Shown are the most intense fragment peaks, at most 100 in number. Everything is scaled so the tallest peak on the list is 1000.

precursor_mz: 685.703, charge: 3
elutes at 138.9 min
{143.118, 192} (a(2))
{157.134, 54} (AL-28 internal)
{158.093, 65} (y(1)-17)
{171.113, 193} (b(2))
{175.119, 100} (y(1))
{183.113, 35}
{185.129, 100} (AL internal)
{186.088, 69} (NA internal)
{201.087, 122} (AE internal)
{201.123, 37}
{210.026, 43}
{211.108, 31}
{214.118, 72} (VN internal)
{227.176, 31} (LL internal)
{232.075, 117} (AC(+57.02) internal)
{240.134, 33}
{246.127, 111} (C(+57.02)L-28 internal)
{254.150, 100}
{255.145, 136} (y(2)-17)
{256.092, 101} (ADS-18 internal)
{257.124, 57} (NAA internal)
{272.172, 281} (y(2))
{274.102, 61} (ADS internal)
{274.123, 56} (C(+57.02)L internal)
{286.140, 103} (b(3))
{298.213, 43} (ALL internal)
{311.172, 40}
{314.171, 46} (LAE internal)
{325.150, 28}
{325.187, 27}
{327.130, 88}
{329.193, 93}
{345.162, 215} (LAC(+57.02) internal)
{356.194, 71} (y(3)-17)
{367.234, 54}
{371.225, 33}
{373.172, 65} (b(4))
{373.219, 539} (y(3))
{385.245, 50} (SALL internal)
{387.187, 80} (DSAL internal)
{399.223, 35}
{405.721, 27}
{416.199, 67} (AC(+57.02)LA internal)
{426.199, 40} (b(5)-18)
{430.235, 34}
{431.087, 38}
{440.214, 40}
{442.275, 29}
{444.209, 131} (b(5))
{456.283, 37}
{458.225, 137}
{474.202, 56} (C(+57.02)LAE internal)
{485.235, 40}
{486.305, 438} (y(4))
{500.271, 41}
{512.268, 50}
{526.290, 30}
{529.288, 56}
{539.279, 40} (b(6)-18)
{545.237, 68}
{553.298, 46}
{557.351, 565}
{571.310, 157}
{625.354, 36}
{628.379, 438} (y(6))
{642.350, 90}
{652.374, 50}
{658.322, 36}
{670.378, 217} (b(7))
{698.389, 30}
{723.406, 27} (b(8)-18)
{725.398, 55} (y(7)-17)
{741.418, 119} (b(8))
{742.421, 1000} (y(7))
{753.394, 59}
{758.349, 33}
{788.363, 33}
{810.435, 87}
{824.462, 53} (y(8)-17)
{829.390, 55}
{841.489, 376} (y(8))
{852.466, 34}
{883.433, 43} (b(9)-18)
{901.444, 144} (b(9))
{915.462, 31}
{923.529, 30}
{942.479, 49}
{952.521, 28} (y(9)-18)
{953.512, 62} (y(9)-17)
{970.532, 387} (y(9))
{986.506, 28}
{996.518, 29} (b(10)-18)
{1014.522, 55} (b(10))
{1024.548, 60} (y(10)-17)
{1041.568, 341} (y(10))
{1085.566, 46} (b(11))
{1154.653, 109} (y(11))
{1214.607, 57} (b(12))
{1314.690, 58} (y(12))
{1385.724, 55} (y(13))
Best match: VADSALLAC(+57.02)LAEVNAAITPR
Estimated probability: 99%
Other candidates: none
Mods: carbamidomethylation on C9
Elemental formula: C88H151N25O29S
Explained intensity: 74%
From protein: Uncharacterized protein (LtaPh_3028900, A0A640KMF6)
Residues: 102-121
Order not shown by the fragments: V1-A2

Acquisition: The study covers Leishmania tarentolae and Trypanosoma cruzi cruzi. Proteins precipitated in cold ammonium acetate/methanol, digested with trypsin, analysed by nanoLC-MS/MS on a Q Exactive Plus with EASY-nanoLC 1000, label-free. Protein digestion was performed with trypsin. Dissociation method: HCD.